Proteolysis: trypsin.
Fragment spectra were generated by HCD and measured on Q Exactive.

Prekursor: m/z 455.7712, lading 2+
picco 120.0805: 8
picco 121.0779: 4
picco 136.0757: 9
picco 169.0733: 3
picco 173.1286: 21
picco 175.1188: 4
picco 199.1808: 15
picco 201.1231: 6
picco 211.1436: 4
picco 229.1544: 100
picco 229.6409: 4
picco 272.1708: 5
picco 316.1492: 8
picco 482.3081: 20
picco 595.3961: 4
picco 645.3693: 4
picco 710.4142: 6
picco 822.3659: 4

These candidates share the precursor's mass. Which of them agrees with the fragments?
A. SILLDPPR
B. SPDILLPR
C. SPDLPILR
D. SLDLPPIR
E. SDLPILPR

Best fit: D

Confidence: 0.99
Annotation:
* 173.1286 = a2
* 175.1188 = y1
* 201.1231 = b2
* 316.1492 = b3
* 482.3081 = y4
* 595.3961 = y5
* 710.4142 = y6